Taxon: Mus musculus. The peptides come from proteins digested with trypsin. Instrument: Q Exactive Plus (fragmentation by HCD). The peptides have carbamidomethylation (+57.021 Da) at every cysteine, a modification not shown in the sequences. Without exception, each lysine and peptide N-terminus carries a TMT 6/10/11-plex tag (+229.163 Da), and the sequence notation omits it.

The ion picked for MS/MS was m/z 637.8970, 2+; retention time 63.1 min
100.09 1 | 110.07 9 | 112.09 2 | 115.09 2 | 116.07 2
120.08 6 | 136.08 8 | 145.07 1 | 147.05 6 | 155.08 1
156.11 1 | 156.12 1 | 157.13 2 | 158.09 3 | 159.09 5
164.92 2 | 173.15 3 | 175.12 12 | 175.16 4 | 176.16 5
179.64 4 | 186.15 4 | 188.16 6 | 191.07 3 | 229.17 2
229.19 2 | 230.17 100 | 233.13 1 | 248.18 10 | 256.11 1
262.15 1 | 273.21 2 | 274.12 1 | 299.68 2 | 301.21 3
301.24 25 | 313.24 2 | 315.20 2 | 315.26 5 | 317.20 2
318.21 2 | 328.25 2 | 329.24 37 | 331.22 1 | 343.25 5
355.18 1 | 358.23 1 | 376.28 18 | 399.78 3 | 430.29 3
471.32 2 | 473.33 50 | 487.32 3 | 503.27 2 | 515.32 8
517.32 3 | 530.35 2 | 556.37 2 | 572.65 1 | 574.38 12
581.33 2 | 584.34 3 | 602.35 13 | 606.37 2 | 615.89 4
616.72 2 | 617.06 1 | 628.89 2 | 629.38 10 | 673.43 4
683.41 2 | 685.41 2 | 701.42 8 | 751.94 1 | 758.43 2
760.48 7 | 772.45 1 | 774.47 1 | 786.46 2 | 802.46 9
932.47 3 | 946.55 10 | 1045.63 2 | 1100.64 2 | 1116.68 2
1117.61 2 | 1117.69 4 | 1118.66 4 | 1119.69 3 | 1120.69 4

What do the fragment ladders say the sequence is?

The neutral mass calculated from the precursor m/z 637.8970 and charge 2+ is 1273.779 Da.

For the y series, read from the C-terminus and start from water plus a proton (19.018):
y1 376.28: +357.26 = K(+229.16)
y2 473.33: +97.05 = P
y3 574.38: +101.05 = T
y5 760.48: +186.10 = possibly S + V
y6 946.55: +186.07 = W
Subtract the last y ion from the whole peptide (MH+): 328.24 = V with the terminal +229.16

b ladder, starting at 1.007 for a proton, read from the N-terminus:
b1 329.24: +328.23 = V with the terminal +229.16
b2 515.32: +186.08 = W
b3 602.35: +87.03 = S
b4 701.42: +99.07 = V
b5 802.46: +101.04 = T
Step from the last b ion to MH+ less water: 454.32 = possibly K(+229.16) + P

Sequence matched: VWSVTPK (theoretical mass 1273.780 Da).

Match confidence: near certain, 99%
Peak assignments:
- 159.09: imm. W
- 230.17: intact tag
- 256.11: internal WS-H2O
- 274.12: internal WS
- 301.24: a1
- 329.24: b1
- 376.28: y1
- 473.33: y2
- 487.32: a2
- 515.32: b2
- 556.37: y3-H2O
- 574.38: y3
- 584.34: b3-H2O
- 602.35: b3
- 628.89: precursor-H2O^2
- 629.38: precursor-NH3^2
- 683.41: b4-H2O
- 701.42: b4
- 760.48: y5
- 774.47: a5
- 802.46: b5
- 946.55: y6